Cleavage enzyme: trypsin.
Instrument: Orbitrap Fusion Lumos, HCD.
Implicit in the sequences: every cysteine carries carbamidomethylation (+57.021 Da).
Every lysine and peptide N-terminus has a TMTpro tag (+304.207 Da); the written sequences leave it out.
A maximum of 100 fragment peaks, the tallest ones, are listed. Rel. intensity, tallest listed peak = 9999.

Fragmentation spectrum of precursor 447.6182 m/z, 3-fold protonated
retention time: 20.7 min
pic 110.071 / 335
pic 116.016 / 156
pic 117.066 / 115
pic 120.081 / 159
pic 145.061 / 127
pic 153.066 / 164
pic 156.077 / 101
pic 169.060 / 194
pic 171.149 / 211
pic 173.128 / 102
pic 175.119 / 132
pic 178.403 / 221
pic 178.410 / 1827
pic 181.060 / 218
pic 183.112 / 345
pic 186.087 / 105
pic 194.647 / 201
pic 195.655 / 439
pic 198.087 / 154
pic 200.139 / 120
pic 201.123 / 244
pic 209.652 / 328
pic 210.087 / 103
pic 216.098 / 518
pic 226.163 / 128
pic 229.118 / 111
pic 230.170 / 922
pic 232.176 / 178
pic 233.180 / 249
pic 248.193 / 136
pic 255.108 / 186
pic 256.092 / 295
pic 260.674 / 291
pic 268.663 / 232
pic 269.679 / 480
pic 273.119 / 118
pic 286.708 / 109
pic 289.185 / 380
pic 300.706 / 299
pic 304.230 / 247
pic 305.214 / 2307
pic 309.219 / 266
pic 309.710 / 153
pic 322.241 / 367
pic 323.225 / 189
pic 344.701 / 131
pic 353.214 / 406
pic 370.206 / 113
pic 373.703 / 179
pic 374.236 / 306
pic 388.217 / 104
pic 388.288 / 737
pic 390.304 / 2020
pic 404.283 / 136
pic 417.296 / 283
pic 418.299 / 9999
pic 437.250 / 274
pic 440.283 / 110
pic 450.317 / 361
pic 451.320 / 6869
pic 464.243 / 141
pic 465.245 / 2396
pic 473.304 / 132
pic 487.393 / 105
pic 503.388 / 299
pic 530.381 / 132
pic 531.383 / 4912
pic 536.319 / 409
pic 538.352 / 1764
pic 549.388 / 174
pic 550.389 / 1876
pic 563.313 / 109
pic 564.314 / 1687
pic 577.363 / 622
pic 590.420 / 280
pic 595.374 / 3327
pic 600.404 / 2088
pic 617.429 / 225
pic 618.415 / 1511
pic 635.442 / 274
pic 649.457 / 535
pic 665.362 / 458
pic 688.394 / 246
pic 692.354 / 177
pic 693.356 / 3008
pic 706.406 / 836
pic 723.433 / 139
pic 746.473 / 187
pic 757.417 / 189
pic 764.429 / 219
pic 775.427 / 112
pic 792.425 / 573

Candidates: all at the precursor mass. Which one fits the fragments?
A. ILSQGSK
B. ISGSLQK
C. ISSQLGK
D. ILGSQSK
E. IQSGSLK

ILSQGSK (A). Match counts for b and y ions: 10 for A, 3 for B, 3 for C, 6 for D and 3 for E.

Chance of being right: 98%
Fragment matches:
mz,ion
117.07,int(GS-CO)
145.06,int(GS)
173.13,int(LS-CO)
183.11,int(LS-H2O)
186.09,int(QG)
198.09,int(SQ-H2O)
201.12,int(LS)
216.10,int(SQ)
226.16,y1++
255.11,int(SQG-H2O)
260.67,y2-H2O++
269.68,y2++
273.12,int(SQG)
289.19,y3-H2O++
305.21,intact tag
353.21,y4-H2O++
390.30,a1
418.30,b1
451.32,y1
503.39,a2
531.38,b2
538.35,y2
577.36,y3-H2O
590.42,a3
595.37,y3
600.40,b3-H2O
618.42,b3
706.41,y4-NH3
723.43,y4
746.47,b4